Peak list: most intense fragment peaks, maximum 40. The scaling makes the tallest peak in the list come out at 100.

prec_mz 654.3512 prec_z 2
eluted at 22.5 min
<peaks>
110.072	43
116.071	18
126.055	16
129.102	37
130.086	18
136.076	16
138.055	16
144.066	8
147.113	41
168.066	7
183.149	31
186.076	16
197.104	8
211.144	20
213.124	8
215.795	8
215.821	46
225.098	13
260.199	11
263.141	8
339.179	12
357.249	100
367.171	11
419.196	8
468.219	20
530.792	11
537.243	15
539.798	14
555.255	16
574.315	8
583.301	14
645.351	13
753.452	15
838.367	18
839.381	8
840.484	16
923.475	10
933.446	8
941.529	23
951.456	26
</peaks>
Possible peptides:
- AASHTSPEGIPIK 99%
Elemental formula: C57H94N16O19
Calculated mass: 1306.6881 Da
Precursor error: -0.2 ppm
Share of listed intensity explained: 73%
Backbone bonds with an ion: 8 of 12
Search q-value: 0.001
Observed mass: 1306.688 Da
Residues whose order the peaks leave open: A1-S3, P7-G9
What each peak is: {"y1": 147.113, "y2": 260.199, "y3": 357.249, "y7": 753.452, "y8": 840.484, "y9": 941.529, "y10++": 539.798, "b4": 367.171, "b5": 468.219, "b6": 555.255, "b9": 838.367, "b10": 951.456, "y1-H2O": 129.102, "y1-NH3": 130.086, "y10-H2O++": 530.792, "y11-H2O++": 574.315, "b6-H2O": 537.243, "b10-H2O": 933.446, "a4": 339.179, "precursor-H2O++": 645.351, "internal IP-CO": 183.149, "internal SH-CO": 197.104, "internal IP": 211.144, "internal SH": 225.098, "immonium H": 110.072}

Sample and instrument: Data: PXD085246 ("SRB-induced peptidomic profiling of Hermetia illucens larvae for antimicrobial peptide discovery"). Sample organism: Hermetia illucens. The sample: material: whole larvae; time: fifth-instar larvae, 24 h after challenge; treatment: untreated control; extract: 8 M urea lysate, ultrafiltration filtrate (peptides). Prep note: protease digestion skipped. Acquisition: HCD on Q Exactive HF-X.